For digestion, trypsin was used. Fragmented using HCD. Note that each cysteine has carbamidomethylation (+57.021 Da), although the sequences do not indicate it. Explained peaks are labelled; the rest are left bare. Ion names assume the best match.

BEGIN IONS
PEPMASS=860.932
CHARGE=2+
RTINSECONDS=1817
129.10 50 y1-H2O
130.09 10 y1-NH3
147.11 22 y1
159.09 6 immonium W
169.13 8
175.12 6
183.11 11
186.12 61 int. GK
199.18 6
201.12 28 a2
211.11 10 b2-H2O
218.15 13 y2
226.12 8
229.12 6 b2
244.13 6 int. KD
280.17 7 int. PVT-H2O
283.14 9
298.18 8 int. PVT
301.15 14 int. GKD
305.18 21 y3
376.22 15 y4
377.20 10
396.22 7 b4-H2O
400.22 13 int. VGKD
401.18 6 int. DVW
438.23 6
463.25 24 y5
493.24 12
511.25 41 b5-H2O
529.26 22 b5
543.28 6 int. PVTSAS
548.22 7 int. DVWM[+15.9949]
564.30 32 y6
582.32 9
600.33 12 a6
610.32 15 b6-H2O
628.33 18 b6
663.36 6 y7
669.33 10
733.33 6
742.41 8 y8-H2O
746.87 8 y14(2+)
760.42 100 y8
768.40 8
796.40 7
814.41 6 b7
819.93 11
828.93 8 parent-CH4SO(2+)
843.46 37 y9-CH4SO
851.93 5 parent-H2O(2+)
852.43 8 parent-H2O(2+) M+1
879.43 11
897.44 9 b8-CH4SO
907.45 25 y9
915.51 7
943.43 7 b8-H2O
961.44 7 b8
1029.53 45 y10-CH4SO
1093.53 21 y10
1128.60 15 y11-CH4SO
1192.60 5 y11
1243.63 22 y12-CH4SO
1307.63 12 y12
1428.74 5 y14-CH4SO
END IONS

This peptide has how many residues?
It contains 16 residues.

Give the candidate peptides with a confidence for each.
#1 EVGKDVWM[+15.9949]PVTSASAK (high)

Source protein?
Titin (TTN, Q8WZ42), residues 17880 to 17895.

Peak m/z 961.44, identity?
Ion: b8. m/z: 961.44. Corresponds to the first 8 residues (EVGKDVWM), charge 1+.